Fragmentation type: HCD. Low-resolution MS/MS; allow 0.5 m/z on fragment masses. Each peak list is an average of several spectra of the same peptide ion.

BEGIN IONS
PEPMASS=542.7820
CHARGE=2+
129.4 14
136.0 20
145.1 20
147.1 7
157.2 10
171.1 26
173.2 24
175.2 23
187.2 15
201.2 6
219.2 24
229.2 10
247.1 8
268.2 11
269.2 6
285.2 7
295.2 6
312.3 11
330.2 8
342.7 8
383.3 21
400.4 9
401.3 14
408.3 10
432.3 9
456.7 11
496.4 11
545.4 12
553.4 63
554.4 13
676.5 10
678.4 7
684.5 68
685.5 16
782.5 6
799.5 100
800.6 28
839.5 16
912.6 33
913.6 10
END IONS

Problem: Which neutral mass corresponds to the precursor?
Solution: Neutral mass: 1083.549 Da; formula: (m/z − 1.00728) × 2.

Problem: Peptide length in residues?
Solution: It has 10 residues.

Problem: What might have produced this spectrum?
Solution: ATIDMGLAHR 99%

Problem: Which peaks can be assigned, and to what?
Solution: [(799.5, "y7"), (684.5, "y6"), (553.4, "y5"), (912.6, "y8"), (800.6, "y7 13C"), (173.2, "b2"), (175.2, "y1"), (383.3, "y3 or b4-H2O"), (145.1, "a2"), (685.5, "y6 13C"), (401.3, "b4"), (554.4, "y5 13C"), (268.2, "b3-H2O"), (496.4, "y4"), (312.3, "y2"), (913.6, "y8 13C"), (157.2, "y1-H2O"), (400.4, "y7++"), (342.7, "y6++"), (782.5, "y7-NH3"), (295.2, "y2-NH3")]

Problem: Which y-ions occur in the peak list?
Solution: y1, y2, y4, y5, y6, y7 and y8.

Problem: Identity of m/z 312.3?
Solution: The peak at m/z 312.3 is the ion y2, which here means the last 2 residues (HR), charge 1+.

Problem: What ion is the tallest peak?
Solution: The peak at m/z 799.5 is y7: the last 7 residues (DMGLAHR), charge 1+.

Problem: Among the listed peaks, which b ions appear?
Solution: b2 and b4.